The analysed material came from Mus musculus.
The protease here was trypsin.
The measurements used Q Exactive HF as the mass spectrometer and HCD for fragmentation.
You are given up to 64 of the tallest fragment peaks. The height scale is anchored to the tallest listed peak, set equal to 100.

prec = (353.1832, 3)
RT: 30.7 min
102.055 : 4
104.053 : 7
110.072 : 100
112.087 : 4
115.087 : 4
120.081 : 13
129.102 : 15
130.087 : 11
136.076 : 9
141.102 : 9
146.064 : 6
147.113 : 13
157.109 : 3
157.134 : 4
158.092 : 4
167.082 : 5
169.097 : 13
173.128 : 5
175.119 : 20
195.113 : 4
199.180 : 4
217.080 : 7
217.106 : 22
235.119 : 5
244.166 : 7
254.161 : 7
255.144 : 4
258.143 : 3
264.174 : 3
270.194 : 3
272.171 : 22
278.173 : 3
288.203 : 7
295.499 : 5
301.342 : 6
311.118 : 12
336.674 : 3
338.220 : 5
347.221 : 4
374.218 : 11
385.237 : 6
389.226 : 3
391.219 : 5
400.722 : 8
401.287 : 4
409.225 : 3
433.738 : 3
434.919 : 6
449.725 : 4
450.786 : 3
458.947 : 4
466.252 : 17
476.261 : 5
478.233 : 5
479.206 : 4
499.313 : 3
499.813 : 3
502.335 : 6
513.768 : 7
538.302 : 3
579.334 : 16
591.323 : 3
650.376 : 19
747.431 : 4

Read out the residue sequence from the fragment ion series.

Precursor m/z 353.1832 at 3+ works out to 1056.528 Da neutral mass.

For the y series, read from the C-terminus and start from water plus a proton (19.018):
y1 175.119: +156.101 = R
y2 272.171: +97.052 = P
y3 409.225: +137.054 = H
y4 466.252: +57.027 = G
y5 579.334: +113.082 = L/I
y6 650.376: +71.042 = A
y7 747.431: +97.055 = P
Remaining mass between the last y ion and MH+: 310.10 = a gap consistent with M(+15.99) + Y

b ladder, read from the N-terminal end, beginning with a proton (1.007):
b2 311.118: +310.111 = a gap consistent with M(+15.99) + Y
b4 479.206: +168.088 = a gap consistent with A + P

Sequence with mass gaps: [gap 310.111]PALGHPR. Read L as L or I.

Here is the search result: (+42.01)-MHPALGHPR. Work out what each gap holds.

310.111 = (+42.01)-MH (calculated 310.110)
The whole peptide comes to 1056.529 Da, against 1056.528 measured.

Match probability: 0.99
Fragment ions:
  104.053 imm. M
  110.072 imm. H
  112.087 imm. R-17
  141.102 internal PA-28
  146.064 a1
  157.109 y1-18
  158.092 y1-17
  169.097 internal PA
  175.119 y1
  235.119 internal HP
  254.161 y2-18
  255.144 y2-17
  272.171 y2
  295.499 y8^3
  311.118 b2
  374.218 y7^2
  391.219 y3-18
  409.225 y3
  466.252 y4
  476.261 internal PALGH
  479.206 b4
  579.334 y5
  650.376 y6
  747.431 y7